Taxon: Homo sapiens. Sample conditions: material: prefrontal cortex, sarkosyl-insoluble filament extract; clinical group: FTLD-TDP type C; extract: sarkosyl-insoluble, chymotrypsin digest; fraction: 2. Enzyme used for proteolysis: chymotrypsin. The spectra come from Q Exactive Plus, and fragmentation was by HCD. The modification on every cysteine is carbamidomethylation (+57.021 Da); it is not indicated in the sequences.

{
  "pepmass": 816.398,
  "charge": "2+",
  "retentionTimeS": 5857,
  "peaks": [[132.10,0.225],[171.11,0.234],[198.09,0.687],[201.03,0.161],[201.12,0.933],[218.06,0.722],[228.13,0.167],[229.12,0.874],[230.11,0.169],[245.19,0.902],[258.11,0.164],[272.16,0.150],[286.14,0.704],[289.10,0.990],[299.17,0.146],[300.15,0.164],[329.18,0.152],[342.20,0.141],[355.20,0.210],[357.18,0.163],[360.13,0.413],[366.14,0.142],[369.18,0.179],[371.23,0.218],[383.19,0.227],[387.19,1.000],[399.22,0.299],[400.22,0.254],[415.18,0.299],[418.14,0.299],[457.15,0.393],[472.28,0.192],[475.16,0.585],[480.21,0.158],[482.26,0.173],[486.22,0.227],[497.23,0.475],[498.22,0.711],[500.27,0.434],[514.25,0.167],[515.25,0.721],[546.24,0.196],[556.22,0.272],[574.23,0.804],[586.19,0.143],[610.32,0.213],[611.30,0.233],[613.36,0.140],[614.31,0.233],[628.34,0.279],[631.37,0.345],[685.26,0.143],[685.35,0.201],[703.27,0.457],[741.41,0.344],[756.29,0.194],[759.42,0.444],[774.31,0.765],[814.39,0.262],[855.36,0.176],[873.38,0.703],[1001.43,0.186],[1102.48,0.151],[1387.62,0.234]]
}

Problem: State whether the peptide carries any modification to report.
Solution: No, none.

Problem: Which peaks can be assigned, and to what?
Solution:
387.19 TGLD internal
289.10 b3
201.12 VE-CO internal
245.19 y2
229.12 VE internal
574.23 b6
774.31 b8
218.06 b2
286.14 ADV internal
873.38 b9
475.16 b5
703.27 b7
759.42 y7
360.13 b4
457.15 b5-H2O
631.37 y6
741.41 y7-H2O
399.22 VEAV internal
415.18 ADVE internal
418.14 CAAD internal
556.22 b6-H2O
400.22 AVQT internal
171.11 AV internal
1387.62 b14
132.10 y1
546.24 a6
756.29 b8-H2O
1001.43 b10
855.36 b9-H2O
230.11 QT internal
228.13 VQ internal
258.11 AAD internal
300.15 VEA internal
357.18 AADV internal
329.18 VQT internal
1102.48 b11
272.16 TGL internal
299.17 AVQ internal
685.26 b7-H2O
342.20 y3-H2O
613.36 y6-H2O

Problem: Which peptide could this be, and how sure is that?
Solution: GCAADVEAVQTGLDLL 0.99

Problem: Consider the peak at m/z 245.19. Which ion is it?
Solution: The m/z 245.19 peak is y2, meaning the last 2 residues (LL), charge 1+.